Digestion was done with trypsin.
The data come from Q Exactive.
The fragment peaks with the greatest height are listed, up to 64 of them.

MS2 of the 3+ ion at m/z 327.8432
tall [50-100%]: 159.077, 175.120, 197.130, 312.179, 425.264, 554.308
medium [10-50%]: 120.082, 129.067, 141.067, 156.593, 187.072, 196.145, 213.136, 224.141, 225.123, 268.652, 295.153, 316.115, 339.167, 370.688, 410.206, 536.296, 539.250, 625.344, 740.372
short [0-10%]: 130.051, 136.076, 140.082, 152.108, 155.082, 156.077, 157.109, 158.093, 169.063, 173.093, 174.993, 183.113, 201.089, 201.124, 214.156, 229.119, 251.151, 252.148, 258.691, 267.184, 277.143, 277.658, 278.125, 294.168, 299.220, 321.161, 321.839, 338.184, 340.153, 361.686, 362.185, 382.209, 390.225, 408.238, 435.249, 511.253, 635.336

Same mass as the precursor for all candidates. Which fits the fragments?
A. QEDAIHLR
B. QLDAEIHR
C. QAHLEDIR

B = QLDAEIHR. A count of matched b and y ions gives 3 for A, 10 for B and 1 for C.

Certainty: very high, 99%
Ions assigned:
y2 312.18
y1 175.12
y3 425.26
y4 554.31
internal DA-CO 159.08
b3-H2O 339.17
b4-H2O 410.21
internal DA 187.07
y4-H2O++ 268.65
y2++ 156.59
b5-H2O 539.25
y4-H2O 536.30
b2-NH3 225.12
y3++ 213.14
y5 625.34
internal DAE 316.12
b2-H2O 224.14
y6++ 370.69
y6 740.37
y2-NH3 295.15
internal AE 201.09
y2-H2O 294.17
b3-NH3 340.15
internal AE-CO 173.09
a2 214.16
y1-NH3 158.09
y1-H2O 157.11
parent-H2O+++ 321.84
internal IH 251.15
y6-H2O++ 361.69
y4++ 277.66
y3-NH3 408.24
internal LD 229.12
internal LD-CO 201.12